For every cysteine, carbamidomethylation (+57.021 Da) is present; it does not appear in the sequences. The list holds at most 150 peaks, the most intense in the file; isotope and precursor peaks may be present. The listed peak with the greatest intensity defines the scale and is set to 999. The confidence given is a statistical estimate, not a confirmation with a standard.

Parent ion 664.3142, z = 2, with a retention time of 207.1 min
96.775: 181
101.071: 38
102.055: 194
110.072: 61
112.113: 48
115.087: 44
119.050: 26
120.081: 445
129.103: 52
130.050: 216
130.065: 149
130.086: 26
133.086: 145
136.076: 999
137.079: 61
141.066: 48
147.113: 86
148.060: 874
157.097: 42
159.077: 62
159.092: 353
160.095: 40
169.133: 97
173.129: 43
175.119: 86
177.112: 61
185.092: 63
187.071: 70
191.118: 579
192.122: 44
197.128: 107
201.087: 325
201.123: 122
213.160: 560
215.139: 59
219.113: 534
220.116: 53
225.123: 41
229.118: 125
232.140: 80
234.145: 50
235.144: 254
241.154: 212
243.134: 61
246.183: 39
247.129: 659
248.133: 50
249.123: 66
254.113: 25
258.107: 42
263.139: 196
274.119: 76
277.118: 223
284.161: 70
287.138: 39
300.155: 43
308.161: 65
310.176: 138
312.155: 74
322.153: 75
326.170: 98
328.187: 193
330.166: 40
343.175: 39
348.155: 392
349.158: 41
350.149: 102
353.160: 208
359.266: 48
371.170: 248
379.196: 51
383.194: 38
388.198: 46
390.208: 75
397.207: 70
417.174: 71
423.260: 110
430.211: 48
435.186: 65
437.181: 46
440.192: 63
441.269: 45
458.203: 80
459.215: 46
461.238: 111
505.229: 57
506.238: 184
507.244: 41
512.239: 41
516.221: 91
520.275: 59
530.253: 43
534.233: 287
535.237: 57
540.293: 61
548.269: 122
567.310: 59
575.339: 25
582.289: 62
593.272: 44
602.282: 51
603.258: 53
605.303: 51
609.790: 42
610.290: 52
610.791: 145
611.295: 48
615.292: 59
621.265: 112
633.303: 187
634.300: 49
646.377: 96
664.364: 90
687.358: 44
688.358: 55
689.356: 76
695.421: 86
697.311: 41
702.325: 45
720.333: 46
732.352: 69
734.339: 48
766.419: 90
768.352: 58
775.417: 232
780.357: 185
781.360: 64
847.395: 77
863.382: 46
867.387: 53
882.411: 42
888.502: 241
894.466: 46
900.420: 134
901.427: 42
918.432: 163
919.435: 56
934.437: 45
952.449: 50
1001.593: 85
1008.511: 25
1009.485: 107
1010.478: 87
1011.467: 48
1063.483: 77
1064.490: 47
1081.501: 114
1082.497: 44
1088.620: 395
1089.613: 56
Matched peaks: E immonium = 102.055 | F immonium = 120.081 | y1-H2O = 130.050 | Y immonium = 136.076 | Y immonium+i = 137.079 | y1 = 148.060 | int SP-CO = 157.097 | W immonium = 159.092 | W immonium+i = 160.095 | int LS-CO = 173.129 | int SP = 185.092 | a2 = 191.118 | a2+i = 192.122 | int LS = 201.123 | int EL-CO = 215.139 | b2 = 219.113 | b2+i = 220.116 | int EL-H2O = 225.123 | y2-H2O = 229.118 | int YV-CO = 235.144 | int EL = 243.134 | y2 = 247.129 | y2+i = 248.133 | int FE-CO = 249.123 | int YV = 263.139 | int SW = 274.119 | int FE = 277.118 | int ELS-H2O = 312.155 | int WY-CO = 322.153 | int ELS = 330.166 | b3 = 348.155 | b3+i = 349.158 | int WY = 350.149 | int PSW-H2O = 353.160 | int PSW = 371.170 | int SWY = 437.181 | int SPSW = 458.203 | b4 = 461.238 | a5 = 520.275 | b5-H2O = 530.253 | int PSWY = 534.233 | int PSWY+i = 535.237 | b5 = 548.269 | int PSWYV = 633.303 | b7 = 732.352 | y6 = 780.357 | y6+i = 781.360 | y7 = 867.387 | b8-H2O = 900.420 | b8-H2O+i = 901.427 | b8 = 918.432 | b8+i = 919.435 | b9-H2O = 1063.483 | b9-H2O+i = 1064.490 | b9 = 1081.501 | b9+i = 1082.497
First choice: AFELSPSWYVE [firm, 99%]
Molecular formula: C64H86N12O19
Theoretical neutral mass: 1326.6132 Da
Error: +0.5 ppm
Intensity explained: 55%
Bonds covered: 8 of 10
Order taken from the database: A1-F2, P6-S7

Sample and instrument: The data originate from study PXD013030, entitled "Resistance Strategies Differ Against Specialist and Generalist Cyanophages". Enzyme used for proteolysis: trypsin. For these measurements the instrument was Q Exactive and fragmentation was done by HCD.